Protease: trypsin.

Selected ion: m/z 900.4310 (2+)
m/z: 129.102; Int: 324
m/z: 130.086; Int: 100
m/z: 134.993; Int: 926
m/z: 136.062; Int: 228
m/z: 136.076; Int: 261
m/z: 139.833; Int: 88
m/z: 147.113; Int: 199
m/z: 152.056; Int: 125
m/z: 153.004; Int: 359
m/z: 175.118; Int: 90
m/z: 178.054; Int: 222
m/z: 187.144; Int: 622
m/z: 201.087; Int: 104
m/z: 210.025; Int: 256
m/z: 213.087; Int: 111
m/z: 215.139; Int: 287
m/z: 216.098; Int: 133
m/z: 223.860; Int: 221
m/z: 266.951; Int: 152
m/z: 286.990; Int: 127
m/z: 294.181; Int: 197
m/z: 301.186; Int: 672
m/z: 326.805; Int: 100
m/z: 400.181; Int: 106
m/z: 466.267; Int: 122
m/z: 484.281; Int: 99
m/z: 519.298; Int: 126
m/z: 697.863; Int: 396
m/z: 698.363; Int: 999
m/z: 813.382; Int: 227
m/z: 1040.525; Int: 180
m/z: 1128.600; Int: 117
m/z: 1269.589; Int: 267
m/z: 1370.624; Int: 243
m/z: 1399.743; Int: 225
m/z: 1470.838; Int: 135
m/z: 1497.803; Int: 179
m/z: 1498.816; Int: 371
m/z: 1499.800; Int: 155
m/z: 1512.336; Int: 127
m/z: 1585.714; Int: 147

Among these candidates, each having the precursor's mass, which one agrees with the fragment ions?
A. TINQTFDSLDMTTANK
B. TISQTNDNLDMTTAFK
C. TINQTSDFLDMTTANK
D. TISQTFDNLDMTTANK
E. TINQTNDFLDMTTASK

B fits best. Series b and y, matched ions: 3 for A, 10 for B, 4 for C, 5 for D and 3 for E.

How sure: firm
Annotation: y1 +K = 147.113, y2 +F = 294.181, y4 +TA = 466.267, y6 +MT = 698.363, y7 +D = 813.382, y9 +NL = 1040.525, y11 +ND = 1269.589, y12 +T = 1370.624, y14 +SQ = 1585.714, b2 +TI = 215.139, y1-H2O = 129.102, y1-NH3 = 130.086, a2 = 187.144